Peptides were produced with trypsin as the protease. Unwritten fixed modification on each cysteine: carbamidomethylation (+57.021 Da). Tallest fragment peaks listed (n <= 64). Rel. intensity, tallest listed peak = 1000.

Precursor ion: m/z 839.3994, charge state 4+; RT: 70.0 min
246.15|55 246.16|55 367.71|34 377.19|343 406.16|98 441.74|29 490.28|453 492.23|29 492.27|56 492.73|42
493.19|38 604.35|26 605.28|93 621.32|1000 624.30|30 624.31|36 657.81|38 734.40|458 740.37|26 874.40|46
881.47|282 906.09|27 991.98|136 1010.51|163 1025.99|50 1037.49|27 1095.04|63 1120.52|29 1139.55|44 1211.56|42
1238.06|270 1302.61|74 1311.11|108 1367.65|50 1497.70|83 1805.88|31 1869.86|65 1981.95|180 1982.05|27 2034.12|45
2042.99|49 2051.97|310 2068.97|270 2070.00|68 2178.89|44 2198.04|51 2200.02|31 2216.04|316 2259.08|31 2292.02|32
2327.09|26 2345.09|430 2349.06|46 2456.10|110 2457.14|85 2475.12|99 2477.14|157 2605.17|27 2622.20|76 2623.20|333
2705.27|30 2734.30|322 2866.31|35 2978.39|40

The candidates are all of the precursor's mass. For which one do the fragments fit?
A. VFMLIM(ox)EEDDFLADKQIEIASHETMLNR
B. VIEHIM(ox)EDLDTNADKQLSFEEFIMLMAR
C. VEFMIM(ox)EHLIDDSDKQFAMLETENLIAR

B; VIEHIM(ox)EDLDTNADKQLSFEEFIMLMAR. The b and y ion matches total 2 for A, 23 for B and 1 for C.

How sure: confident
Peak annotations:
* 246.16 = y2
* 377.19 = y3
* 490.28 = y4
* 621.32 = y5
* 734.40 = y6
* 367.71 = y6^2
* 881.47 = y7
* 1010.51 = y8
* 1139.55 = y9
* 2042.99 = y17
* 2259.08 = y19
* 492.23 = b8^2
* 1211.56 = b10
* 1497.70 = b13
* 1981.95 = b17
* 2068.97 = b18
* 2216.04 = b19
* 2345.09 = b20
* 1311.11 = b22^2
* 874.40 = b22^3
* 2734.30 = b23
* 1367.65 = b23^2
* 2978.39 = b25
* 2051.97 = b18-NH3
* 1025.99 = b18-H2O^2
* 2198.04 = b19-H2O
* 2327.09 = b20-H2O
* 2456.10 = b21-H2O
* 2457.14 = b21-NH3
* 1302.61 = b22-NH3^2